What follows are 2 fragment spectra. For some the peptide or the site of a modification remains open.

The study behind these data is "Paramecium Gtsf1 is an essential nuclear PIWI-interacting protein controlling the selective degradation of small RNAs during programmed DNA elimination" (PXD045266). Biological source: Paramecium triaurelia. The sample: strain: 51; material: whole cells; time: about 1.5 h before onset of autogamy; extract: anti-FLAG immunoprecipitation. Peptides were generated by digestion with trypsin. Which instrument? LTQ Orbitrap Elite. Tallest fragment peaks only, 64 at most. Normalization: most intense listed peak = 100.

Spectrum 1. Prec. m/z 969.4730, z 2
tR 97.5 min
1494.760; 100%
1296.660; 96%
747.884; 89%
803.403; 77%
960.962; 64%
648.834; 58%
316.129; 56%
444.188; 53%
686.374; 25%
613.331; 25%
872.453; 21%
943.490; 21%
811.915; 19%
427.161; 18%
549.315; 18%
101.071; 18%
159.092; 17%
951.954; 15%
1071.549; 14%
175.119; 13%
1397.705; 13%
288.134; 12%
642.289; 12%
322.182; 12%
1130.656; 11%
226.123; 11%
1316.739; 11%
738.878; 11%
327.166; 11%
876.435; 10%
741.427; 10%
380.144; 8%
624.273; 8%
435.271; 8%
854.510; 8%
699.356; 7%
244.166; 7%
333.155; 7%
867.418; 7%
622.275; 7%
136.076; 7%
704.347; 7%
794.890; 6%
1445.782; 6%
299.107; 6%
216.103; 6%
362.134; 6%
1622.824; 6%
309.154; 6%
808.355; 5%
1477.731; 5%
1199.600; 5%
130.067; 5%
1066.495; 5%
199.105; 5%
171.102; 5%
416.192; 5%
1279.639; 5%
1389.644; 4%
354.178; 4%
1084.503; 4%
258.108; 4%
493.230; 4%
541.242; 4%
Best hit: WEQPTPQQAWHNLFR
P(correct): 0.50
Also possible: WEQPTPQQAWHNIFR (confidence 0.50)
Leucine and isoleucine cannot be told apart here.
Peak labels (best match): y12 (1494.760), y10 (1296.660), y12^2+ (747.884), y13-NH3^2+ (803.403), parent-NH3^2+ (960.962), y10^2+ (648.834), b2 (316.129), b3 (444.188), y5 (686.374), y6 (872.453), y7 (943.490), y13^2+ (811.915), b3-NH3 (427.161), y4 (549.315), Q immonium (101.071), W immonium (159.092), y8 (1071.549), y1 (175.119), y11 (1397.705), a2 (288.134), b5 (642.289), y12-H2O^2+ (738.878), internal QPT (327.166), y14^2+ (876.435), b5-H2O (624.273), y3 (435.271), y11^2+ (699.356), y13 (1622.824), internal QPT-H2O (309.154), y12-NH3 (1477.731), y9 (1199.600), b9 (1066.495), a3 (416.192), y10-NH3 (1279.639), b11 (1389.644), internal PQQ (354.178), internal EQ (258.108), b4 (541.242)

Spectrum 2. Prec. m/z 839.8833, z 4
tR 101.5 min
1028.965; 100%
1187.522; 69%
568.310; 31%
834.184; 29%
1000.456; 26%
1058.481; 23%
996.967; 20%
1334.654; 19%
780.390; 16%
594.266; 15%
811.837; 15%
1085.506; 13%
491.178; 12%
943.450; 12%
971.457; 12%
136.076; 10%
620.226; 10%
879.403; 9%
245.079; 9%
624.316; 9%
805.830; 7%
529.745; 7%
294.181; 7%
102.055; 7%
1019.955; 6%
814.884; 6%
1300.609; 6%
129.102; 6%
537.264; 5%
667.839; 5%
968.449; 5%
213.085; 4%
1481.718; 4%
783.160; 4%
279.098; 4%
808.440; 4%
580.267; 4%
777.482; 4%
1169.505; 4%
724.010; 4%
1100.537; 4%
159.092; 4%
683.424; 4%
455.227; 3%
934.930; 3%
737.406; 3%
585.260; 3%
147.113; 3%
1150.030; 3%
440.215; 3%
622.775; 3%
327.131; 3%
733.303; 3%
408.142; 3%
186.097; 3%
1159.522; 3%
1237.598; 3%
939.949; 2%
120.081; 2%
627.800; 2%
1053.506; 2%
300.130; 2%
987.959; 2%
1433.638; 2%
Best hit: KPNDIPDYDEIGGGQEM(+15.99)FPHEYAISGWFK
P(correct): 0.50
Also possible: KPNDLPDYDEIGGGQEM(+15.99)FPHEYAISGWFK (confidence 0.50)
Leucine and isoleucine cannot be told apart here.
Peak labels (best match): y18^2+ (1028.965), b10 (1187.522), b5 (568.310), y17^2+ (1000.456), b9 (1058.481), y18-CH4SO^2+ (996.967), y11 (1334.654), b7 (780.390), b10^2+ (594.266), y19^2+ (1085.506), internal PDYD (491.178), b8 (943.450), Y immonium (136.076), y14^2+ (879.403), internal DE (245.079), y5 (624.316), b9^2+ (529.745), y2 (294.181), E immonium (102.055), y18-H2O^2+ (1019.955), y13^2+ (814.884), b11 (1300.609), y1-H2O (129.102), internal PNDIP (537.264), y11^2+ (667.839), y12 (1481.718), internal DY (279.098), y7 (808.440), b10-H2O (1169.505), y19^3+ (724.010), y9 (1100.537), W immonium (159.092), b4 (455.227), y15-NH3^2+ (934.930), y6 (737.406), b10-H2O^2+ (585.260), y1 (147.113), y20^2+ (1150.030), internal PNDI (440.215), internal PND (327.131), internal PDYDEI (733.303), internal YDE (408.142), a10 (1159.522), y10 (1237.598), F immonium (120.081), y19-CH4SO^2+ (1053.506), internal GGGQ (300.130)